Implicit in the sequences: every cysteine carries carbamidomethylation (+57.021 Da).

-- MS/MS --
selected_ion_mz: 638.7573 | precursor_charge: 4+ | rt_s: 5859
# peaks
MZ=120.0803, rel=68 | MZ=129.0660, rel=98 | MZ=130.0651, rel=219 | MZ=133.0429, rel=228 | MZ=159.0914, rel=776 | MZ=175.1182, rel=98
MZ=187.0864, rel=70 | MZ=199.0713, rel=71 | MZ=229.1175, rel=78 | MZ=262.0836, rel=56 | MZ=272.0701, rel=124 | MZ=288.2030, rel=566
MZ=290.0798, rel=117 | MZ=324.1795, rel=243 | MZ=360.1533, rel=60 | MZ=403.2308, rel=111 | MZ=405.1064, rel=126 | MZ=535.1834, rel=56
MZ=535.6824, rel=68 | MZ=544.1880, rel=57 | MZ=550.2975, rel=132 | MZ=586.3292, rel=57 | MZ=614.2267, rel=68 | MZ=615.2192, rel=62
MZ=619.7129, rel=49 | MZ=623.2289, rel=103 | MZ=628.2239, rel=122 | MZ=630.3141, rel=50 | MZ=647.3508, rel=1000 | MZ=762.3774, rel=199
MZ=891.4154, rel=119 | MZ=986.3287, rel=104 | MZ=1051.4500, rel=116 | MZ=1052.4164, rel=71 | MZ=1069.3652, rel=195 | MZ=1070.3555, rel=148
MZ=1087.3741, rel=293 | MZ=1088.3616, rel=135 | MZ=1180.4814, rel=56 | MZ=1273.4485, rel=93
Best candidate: NTCNHDEDTWVECEDPFDLR
Probability: 99%
Elemental formula: C105H150N30O41S2; Theoretical neutral mass: 2551.0016 Da; Mass error: -0.6 ppm; Backbone bonds with an ion: 12 of 19; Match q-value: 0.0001; Protein's organism: Homo sapiens; Neutral mass: 2551.000 Da
Explained peaks:
| m/z | ion |
|---|---|
| 175.1182 | y1 +R |
| 288.2030 | y2 +L |
| 403.2308 | y3 +D |
| 550.2975 | y4 +F |
| 647.3508 | y5 +P |
| 324.1795 | y5^2 |
| 762.3774 | y6 +D |
| 891.4154 | y7 +E |
| 1051.4500 | y8 +C |
| 1180.4814 | y9 +E |
| 986.3287 | b8 |
| 1087.3741 | b9 +T |
| 544.1880 | b9^2 |
| 1273.4485 | b10 +W |
| 630.3141 | y5-NH3 |
| 199.0713 | b2-NH3 |
| 1069.3652 | b9-H2O |
| 1070.3555 | b9-NH3 |
| 535.1834 | b9-H2O^2 |
| 535.6824 | b9-NH3^2 |
| 628.2239 | b10-H2O^2 |
| 229.1175 | int. VE |
| 262.0836 | int. TC |
| 272.0701 | int. EC-H2O |
| 290.0798 | int. EC |
| 360.1533 | int. DPF |
| 405.1064 | int. CED |
| 120.0803 | imm. F |
| 133.0429 | imm. C(cam) |
| 159.0914 | imm. W |

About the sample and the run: Species: Homo sapiens. Sample details: material: L-PRF conditioned medium; extract: conditioned medium, 3 kDa ultrafiltration. The proteins had been digested by trypsin. Mass spectrometer: LTQ Orbitrap Elite. Fragmentation method: HCD.